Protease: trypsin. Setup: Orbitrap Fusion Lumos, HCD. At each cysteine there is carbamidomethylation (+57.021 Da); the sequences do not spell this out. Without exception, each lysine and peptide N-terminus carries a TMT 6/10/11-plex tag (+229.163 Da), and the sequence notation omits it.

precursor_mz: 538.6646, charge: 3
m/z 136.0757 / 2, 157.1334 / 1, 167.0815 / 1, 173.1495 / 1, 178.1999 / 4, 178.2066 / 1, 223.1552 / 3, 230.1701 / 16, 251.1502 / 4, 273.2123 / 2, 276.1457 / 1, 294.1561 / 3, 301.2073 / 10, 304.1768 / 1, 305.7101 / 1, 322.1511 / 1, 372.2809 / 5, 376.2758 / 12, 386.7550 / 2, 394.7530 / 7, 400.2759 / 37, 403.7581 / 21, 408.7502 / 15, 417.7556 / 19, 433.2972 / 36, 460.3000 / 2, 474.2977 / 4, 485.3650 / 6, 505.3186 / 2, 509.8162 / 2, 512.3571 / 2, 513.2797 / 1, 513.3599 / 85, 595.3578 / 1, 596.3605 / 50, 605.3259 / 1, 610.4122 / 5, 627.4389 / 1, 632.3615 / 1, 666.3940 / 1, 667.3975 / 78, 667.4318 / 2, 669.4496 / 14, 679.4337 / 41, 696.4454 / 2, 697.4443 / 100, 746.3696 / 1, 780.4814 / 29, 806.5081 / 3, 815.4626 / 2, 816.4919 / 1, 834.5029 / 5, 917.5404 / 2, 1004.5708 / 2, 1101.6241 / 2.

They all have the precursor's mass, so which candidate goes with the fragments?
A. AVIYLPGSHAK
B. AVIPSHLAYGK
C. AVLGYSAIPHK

Final answer: B, AVIPSHLAYGK.

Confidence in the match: 99%
Assigned peaks: imm(Y) = 136.0757; internal HL-CO = 223.1552; tag ion = 230.1701; internal HL = 251.1502; a1 = 273.2123; b1 = 301.2073; internal PSH = 322.1511; a2 = 372.2809; y1 = 376.2758; b2 = 400.2759; b6-H2O^2 = 408.7502; b6^2 = 417.7556; y2 = 433.2972; b7^2 = 474.2977; a3 = 485.3650; b8^2 = 509.8162; b3 = 513.3599; y3 = 596.3605; b4 = 610.4122; y4 = 667.3975; a5 = 669.4496; b5-H2O = 679.4337; b5 = 697.4443; y5 = 780.4814; a6 = 806.5081; b6-H2O = 816.4919; b6 = 834.5029; y6 = 917.5404; y7 = 1004.5708; y8 = 1101.6241